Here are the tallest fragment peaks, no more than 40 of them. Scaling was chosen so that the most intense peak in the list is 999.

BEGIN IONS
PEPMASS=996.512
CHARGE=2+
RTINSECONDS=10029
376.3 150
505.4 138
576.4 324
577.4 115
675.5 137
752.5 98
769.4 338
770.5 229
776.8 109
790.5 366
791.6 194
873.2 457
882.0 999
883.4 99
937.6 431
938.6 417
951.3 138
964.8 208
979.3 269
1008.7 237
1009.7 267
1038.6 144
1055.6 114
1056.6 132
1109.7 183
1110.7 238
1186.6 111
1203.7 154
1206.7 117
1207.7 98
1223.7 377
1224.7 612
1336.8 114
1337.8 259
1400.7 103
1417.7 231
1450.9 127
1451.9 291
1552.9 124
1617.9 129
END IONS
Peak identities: y6 = 937.6, y9 = 1223.7, y5 = 790.5, b7 = 769.4, y3 = 576.4, y7 = 1008.7, y5 iso1 = 791.6, y8 = 1109.7, y1 = 376.3, b10-NH3 = 1038.6, y2 = 505.4, y4 = 675.5, y11 = 1450.9, y9-NH3 = 1206.7, y3 iso1 = 577.4, y10 = 1336.8, b10 = 1055.6, y12(2+) = 776.8, b8 = 883.4, y9-NH3 iso1 = 1207.7, b7-NH3 = 752.5
Top hit: DDPLTNLNTAFDVAEK[TMT6plex] 99%
Calculated monoisotopic mass: 1991.0050 Da
Share of listed intensity explained: 43%
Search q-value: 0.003
Taxon: Homo sapiens
Neutral mass: 1991.009 Da
Order taken from the database: D1-L4

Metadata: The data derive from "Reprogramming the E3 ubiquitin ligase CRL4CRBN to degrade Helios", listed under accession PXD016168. Derived from Homo sapiens. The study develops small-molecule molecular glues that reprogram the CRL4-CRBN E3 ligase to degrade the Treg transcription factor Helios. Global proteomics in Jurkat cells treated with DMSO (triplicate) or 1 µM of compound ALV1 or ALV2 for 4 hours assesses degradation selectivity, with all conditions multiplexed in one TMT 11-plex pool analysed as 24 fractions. Conditions of this sample: run type: fraction series; strain: Jurkat; material: cells; health: T-cell acute lymphoblastic leukemia cell line; time: 4 hours; tmt channels: vehicle (DMSO) x3, ALV1 1 µM, ALV2 1 µM; fraction: 15. Protease: trypsin. The instrument in this experiment was Orbitrap Fusion Lumos; ions were fragmented by CID. MS2 resolution: low (0.5 m/z tolerance).